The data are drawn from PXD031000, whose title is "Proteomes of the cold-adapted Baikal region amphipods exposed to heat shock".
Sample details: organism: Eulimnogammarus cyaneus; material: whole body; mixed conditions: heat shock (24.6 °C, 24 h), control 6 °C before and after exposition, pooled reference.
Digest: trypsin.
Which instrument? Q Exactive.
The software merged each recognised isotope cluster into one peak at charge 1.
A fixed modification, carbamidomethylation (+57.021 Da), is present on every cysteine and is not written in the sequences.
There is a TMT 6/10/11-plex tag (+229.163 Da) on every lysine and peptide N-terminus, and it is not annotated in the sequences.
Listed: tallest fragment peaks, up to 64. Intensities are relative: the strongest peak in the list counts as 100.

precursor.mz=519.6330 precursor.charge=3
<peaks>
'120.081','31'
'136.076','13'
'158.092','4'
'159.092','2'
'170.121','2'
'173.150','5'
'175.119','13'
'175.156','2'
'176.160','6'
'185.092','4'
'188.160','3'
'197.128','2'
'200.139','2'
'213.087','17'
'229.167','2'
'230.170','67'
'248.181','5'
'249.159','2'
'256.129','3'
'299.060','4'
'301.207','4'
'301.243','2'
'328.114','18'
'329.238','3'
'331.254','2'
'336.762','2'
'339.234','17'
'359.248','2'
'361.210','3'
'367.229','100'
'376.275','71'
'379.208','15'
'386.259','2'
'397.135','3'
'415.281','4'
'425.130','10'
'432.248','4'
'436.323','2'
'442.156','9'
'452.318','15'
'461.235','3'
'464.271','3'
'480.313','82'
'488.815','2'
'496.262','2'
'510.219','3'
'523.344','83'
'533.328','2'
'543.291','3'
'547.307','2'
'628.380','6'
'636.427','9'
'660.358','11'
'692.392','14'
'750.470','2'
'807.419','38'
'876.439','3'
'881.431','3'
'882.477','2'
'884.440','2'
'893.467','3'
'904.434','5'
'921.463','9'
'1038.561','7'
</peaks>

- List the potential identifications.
  HLPNDDLFK
Probability correct: 95%

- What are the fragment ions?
  - 367.229: b1
- 523.344: y2
- 480.313: b2
- 376.275: y1
- 230.170: tag ion
- 120.081: imm F
- 339.234: a1
- 452.318: a2
- 636.427: y3
- 921.463: b6
- 442.156: int(PNDD)
- 904.434: b6-NH3
- 461.235: b6++
- 893.467: a6
- 359.248: y1-NH3